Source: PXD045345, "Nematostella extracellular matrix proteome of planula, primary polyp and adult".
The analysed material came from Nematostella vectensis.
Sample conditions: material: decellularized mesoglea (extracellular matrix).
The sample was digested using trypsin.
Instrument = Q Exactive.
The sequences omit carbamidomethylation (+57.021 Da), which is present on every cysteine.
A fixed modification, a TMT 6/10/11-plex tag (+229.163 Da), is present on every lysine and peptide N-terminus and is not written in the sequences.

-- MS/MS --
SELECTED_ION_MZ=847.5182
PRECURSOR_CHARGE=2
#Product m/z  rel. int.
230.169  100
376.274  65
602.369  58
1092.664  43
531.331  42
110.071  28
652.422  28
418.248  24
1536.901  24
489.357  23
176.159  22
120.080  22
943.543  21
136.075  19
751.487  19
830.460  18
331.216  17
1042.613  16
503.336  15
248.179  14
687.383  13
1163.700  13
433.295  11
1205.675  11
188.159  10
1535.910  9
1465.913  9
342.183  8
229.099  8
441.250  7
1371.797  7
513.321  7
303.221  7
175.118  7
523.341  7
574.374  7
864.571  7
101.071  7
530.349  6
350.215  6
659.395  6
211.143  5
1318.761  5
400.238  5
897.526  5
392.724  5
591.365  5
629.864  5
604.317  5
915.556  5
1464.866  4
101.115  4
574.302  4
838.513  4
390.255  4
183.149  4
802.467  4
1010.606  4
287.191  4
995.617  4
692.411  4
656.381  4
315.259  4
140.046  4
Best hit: TSLAPMIVYIK
Conf.: almost certain, 99%
Mods: only the fixed ones
Monoisotopic mass: 1693.0254 Da
Intensity explained: 69%
Backbone bonds with an ion: 10 of 10
Neutral mass: 1693.022 Da
Residues whose order the peaks leave open: none
Explained peaks:
y1 376.274
y2 489.357
y3 652.422
y4 751.487
y5 864.571
y6 995.617
y7 1092.664
y8 1163.700
b1 331.216
b2 418.248
b3 531.331
b4 602.369
b6 830.460
b7 943.543
b8 1042.613
b9 1205.675
b10 1318.761
b2-H2O 400.238
b3-H2O 513.321
a1 303.221
a2 390.255
a3 503.336
a4 574.374
a6 802.467
precursor-H2O 2+ 838.513
internal PM 229.099
internal PMI 342.183
internal PMIV 441.250
internal PMIVY 604.317
immonium Y 136.075
intact tag 230.169